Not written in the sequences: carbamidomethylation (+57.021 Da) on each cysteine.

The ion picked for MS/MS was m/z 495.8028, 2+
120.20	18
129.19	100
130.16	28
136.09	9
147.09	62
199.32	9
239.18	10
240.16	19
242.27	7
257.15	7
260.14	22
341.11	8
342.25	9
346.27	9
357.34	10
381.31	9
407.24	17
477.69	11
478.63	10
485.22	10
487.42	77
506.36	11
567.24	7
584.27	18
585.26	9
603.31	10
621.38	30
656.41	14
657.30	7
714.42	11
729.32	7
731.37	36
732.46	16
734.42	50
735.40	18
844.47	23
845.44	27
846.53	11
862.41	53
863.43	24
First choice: KQLDVFIK
Estimated probability: 99%
Mods: none
Calculated mass: 989.5910 Da
Error: +0.1 ppm
Bond coverage: 7 of 7
Species: Danio rerio
Residues the ladder does not order: none
Annotated peaks:
120.20	18 immonium F
129.19	100 ?
130.16	28 ?
136.09	9 ?
147.09	62 y1
199.32	9 ?
239.18	10 b2-H2O
240.16	19 b2-NH3
242.27	7 y2-H2O
257.15	7 b2
260.14	22 y2
341.11	8 ?
342.25	9 a3
346.27	9 ?
357.34	10 ?
381.31	9 ?
407.24	17 y3
477.69	11 ?
478.63	10 ?
485.22	10 b4
487.42	77 ?
506.36	11 y4
567.24	7 b5-NH3
584.27	18 b5
585.26	9 b5 M+1
603.31	10 y5-H2O
621.38	30 y5
656.41	14 ?
657.30	7 ?
714.42	11 b6-NH3
729.32	7 ?
731.37	36 b6
732.46	16 b6 M+1
734.42	50 y6
735.40	18 y6 M+1
844.47	23 b7
845.44	27 y7-NH3
846.53	11 y7-NH3 M+1
862.41	53 y7
863.43	24 y7 M+1

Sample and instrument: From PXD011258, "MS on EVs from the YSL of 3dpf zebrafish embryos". Sample species: Danio rerio. Enzymatic digestion was performed using trypsin. MS2 spectra: HCD, acquired on LTQ Orbitrap. Expect fragment mass errors of up to 0.5 m/z.